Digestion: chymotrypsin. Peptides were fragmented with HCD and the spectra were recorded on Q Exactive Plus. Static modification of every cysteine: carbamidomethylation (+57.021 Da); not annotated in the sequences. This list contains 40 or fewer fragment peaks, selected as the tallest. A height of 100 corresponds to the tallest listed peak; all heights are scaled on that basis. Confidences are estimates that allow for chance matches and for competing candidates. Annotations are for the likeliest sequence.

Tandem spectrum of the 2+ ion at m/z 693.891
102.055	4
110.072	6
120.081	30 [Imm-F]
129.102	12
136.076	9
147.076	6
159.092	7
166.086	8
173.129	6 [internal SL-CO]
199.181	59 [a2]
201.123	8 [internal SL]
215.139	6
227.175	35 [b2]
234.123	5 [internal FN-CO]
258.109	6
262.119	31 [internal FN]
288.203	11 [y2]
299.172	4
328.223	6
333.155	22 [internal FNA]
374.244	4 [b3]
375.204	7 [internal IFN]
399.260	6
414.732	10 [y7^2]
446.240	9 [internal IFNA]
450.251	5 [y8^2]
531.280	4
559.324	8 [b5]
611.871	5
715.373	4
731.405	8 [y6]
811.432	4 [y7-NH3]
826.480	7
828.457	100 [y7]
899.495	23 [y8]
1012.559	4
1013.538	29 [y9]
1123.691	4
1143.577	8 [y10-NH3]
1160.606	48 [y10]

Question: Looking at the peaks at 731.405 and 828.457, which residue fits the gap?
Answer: The gap is 97.052, which matches proline (P), residue mass 97.053.

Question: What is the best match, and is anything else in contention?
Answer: IIFNAPSLQDRL 0.99

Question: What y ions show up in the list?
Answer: y2, y6, y7, y8, y9 and y10.

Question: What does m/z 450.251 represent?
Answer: The peak at m/z 450.251 is the ion y8^2, which here means the last 8 residues (APSLQDRL), charge 2+.

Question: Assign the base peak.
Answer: The ion y7 accounts for m/z 828.457: the last 7 residues (PSLQDRL), charge 1+.

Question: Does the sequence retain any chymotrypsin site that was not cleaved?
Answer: 2 missed: after F3 and L8.